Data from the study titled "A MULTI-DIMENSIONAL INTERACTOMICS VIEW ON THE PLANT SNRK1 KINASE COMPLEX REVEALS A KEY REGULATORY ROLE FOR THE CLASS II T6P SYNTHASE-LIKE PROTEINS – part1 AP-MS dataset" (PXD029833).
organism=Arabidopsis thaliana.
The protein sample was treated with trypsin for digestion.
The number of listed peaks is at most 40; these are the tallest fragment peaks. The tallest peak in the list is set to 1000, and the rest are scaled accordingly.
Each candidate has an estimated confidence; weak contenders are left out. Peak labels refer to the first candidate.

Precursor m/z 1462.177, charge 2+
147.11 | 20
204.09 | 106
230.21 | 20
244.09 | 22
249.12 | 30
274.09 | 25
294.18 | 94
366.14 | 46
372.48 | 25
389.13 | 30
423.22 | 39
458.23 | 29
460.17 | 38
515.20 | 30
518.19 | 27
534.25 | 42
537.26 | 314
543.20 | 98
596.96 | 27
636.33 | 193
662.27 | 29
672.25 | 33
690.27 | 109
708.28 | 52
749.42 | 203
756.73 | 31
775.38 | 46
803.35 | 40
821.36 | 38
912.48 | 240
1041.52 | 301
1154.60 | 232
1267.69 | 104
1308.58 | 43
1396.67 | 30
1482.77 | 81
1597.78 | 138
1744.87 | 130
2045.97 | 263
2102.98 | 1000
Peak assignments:
147.11 → y1
294.18 → y2
423.22 → y3
537.26 → y4
636.33 → y5
749.42 → y6
912.48 → y7
1041.52 → y8
1154.60 → y9
1267.69 → y10
1482.77 → y12
1744.87 → y14
2045.97 → y17
2102.98 → y18
460.17 → b5
708.28 → b7
821.36 → b8
543.20 → b6-H2O
690.27 → b7-H2O
803.35 → b8-H2O
244.09 → internal-NE
249.12 → internal-TF
389.13 → internal-TN(deam)GD
Sequences that fit:
  ATN(deam)GDTFLGGEDFDNTLLEYLVNEFK (90%)
Intensity explained: 83% | Bonds covered: 16 of 25 | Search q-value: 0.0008 | Stretches of unproven order: A1-D5, T6-F7, G10-D12, F13-D14, N15-T16